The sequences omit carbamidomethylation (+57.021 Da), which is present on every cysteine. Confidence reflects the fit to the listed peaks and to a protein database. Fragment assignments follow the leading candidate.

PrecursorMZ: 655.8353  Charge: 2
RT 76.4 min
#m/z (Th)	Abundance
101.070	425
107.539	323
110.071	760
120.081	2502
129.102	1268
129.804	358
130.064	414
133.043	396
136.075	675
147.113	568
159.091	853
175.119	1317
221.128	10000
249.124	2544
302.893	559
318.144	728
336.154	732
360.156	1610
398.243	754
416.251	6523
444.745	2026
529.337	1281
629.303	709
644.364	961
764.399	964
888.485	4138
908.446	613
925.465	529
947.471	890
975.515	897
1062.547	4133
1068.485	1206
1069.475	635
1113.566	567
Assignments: [(120.08, "imm(F)"), (129.10, "y1-H2O"), (147.11, "y1"), (221.13, "a2"), (249.12, "b2"), (318.14, "b3-H2O"), (336.15, "b3"), (360.16, "internal-PFD"), (398.24, "y4-H2O"), (416.25, "y4"), (444.75, "y8 2+"), (529.34, "y5"), (644.36, "y6"), (888.49, "y8"), (975.52, "y9"), (1062.55, "y10")]
Call: TFSSPFDIPTAK
Est. probability: 0.99
Next best: none found
Bonds covered: 7 of 11
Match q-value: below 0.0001
Source protein: Transmembrane protein (TGME49_272370, S8F1T1)
Species: Toxoplasma gondii

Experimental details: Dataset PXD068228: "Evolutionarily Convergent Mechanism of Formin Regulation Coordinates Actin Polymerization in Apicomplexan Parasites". The sample analysed here came from Toxoplasma gondii ME49. Recorded for this sample: strain: ME49; extract: in-gel tryptic digest. The peptides come from proteins digested with trypsin. The instrument in this experiment was Orbitrap Eclipse.